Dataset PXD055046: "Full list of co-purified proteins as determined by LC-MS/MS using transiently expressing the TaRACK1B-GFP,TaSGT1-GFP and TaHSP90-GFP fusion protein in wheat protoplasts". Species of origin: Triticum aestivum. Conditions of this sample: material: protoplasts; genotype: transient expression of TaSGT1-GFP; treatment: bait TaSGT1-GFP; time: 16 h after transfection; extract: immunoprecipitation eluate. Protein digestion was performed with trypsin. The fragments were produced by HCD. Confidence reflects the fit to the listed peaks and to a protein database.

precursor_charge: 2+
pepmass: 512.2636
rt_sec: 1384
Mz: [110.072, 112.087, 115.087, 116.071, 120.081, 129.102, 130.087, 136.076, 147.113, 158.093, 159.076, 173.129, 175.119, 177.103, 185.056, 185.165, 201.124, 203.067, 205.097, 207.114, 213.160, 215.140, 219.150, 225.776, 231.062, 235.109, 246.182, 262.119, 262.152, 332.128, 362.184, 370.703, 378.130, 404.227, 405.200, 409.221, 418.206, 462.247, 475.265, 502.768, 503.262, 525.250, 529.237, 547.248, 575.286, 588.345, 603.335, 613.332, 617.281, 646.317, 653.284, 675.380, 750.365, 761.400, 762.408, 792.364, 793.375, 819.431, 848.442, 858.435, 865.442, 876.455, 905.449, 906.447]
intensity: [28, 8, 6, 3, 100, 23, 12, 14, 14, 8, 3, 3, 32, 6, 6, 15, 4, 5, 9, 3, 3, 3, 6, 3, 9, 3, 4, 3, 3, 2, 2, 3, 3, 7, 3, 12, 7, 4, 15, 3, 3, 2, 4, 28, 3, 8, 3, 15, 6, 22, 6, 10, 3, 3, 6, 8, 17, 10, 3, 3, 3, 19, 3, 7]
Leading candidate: FGGSSLASAAR
Reliability: very strong, 99%
Could also be: none found
Mods: none
Calculated monoisotopic mass: 1022.5145 Da
Intensity explained: 43%
Bonds covered: 8 of 10
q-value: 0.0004
Order not shown by the fragments: S8-A10
Fragment assignments:
112.087 Imm-R-NH3
120.081 Imm-F
158.093 y1-NH3
159.076 AS internal
173.129 SL-CO internal
175.119 y1
177.103 a2
201.124 SL internal
205.097 b2
262.119 b3
404.227 y4
475.265 y5
503.262 parent-H2O++
588.345 y6
675.380 y7
762.408 y8
819.431 y9
858.435 y10-H2O
876.455 y10
Probable second peptide in the scan: DDFVEQDR (2+, m/z 512.22): b2 231.062, b3 378.130, y3 418.206, y4 547.248, y5 646.317